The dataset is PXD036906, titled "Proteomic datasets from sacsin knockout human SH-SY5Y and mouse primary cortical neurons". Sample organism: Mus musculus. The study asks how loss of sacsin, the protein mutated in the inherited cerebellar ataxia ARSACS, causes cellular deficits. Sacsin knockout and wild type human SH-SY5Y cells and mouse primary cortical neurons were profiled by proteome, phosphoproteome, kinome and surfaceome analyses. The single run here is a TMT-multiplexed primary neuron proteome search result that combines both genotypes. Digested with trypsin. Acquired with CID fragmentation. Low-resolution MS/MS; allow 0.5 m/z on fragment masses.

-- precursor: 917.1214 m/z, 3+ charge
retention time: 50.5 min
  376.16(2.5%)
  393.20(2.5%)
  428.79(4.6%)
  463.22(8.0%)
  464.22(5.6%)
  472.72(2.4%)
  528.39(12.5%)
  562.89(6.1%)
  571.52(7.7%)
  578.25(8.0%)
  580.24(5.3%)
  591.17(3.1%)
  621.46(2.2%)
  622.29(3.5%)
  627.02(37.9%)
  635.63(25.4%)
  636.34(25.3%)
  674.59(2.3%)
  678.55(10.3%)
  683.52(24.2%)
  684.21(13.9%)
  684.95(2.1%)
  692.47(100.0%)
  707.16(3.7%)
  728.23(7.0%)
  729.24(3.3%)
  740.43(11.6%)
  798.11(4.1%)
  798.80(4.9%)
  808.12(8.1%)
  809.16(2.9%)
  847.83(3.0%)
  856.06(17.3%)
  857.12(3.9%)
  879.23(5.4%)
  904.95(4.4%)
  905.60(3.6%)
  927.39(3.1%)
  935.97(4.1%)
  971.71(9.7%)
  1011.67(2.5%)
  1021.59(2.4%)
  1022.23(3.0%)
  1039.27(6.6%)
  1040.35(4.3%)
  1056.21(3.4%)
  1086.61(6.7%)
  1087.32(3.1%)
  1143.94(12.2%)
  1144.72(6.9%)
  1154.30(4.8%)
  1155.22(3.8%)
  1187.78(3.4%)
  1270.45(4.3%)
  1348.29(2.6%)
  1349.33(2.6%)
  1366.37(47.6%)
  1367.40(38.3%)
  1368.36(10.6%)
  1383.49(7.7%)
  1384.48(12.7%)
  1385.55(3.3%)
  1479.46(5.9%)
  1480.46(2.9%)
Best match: [TMT6plex]-LTFHGAAQSQLPDDC[Carbamidomethyl]ATEDSK[TMT6plex] - confident
Molecular formula: C111[13C]8H187N29[15N]2O41S
Calculated mass: 2748.3431 Da
Precursor mass error: -0.2 ppm
Share of listed intensity explained: 72%
Observed mass: 2748.342 Da
Order not fixed by the main ion series: L1-F3, S9-Q10, P12-D13
Peak identities: y1 = 376.16; y2 = 463.22; y3 = 578.25; y4 = 707.16; y5 = 808.12; y6 = 879.23; y7 = 1039.27; y8 = 1154.30; y10 = 1366.37; y11 = 1479.46; y11^2+ = 740.43; y13^2+ = 847.83; b3 = 591.17; b4 = 728.23; b5^2+ = 393.20; b7 = 927.39; b8^2+ = 528.39; b10 = 1270.45; b10^2+ = 635.63; b11 = 1383.49; b11^2+ = 692.47; b15^2+ = 935.97; b16^2+ = 971.71; b18^2+ = 1086.61; b19^2+ = 1143.94; b10-H2O^2+ or b10-NH3^2+ = 627.02; y10^2+ or b11-H2O^2+ = 683.52; b14^2+ or b6 = 856.06; b4 13C = 729.24; y5 13C = 809.16; y7 13C = 1040.35; y8 13C = 1155.22; y10 13C = 1367.40